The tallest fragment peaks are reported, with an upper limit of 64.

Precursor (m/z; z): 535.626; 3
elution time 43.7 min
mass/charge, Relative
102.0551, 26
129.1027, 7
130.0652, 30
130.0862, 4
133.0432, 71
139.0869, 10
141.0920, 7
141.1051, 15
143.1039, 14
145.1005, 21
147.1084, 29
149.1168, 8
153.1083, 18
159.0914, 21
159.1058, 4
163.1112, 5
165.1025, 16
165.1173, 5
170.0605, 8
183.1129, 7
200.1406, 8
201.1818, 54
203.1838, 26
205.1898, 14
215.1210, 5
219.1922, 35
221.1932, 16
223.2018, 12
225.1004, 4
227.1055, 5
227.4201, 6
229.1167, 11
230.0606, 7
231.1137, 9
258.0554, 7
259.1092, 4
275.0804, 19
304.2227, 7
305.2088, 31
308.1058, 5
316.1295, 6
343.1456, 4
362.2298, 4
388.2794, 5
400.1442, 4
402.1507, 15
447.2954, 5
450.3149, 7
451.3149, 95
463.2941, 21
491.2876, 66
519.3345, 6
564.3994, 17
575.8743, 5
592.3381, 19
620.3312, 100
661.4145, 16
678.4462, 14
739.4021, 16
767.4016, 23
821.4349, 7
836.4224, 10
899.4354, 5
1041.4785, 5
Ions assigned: 451.3149 = y1; 564.3994 = y2; 678.4462 = y3; 491.2876 = b1; 620.3312 = b2; 767.4016 = b3; 1041.4785 = b5; 661.4145 = y3-NH3; 821.4349 = y4-NH3; 463.2941 = a1; 592.3381 = a2; 739.4021 = a3; 102.0551 = imm E; 133.0432 = imm C(cam); 159.0914 = imm W; 305.2088 = whole tag
Shortlist:
- (itraq8)-WEFC(cam)NLK(itraq8)	near certain
Modifications: an iTRAQ 8-plex tag on the N-terminus, carbamidomethylation on C4 and an iTRAQ 8-plex tag on K7 | Elemental formula: C60[13C]14H113N17[15N]2O18S | Intensity explained: 50% | Backbone bonds with an ion: 6 of 6 | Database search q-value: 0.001 | Protein match: Plasminogen (PLG, Q7M323) | Taxon: Capra hircus | Neutral mass: 1603.856 Da

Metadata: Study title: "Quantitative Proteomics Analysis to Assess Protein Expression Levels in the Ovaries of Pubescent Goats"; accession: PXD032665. The sample under study is from Capra hircus. Recorded for this sample: strain: Anhui white goat; material: ovary; itraq mix: prepubertal and pubertal ovaries. The digesting enzyme was trypsin. MS/MS acquired on Q Exactive HF.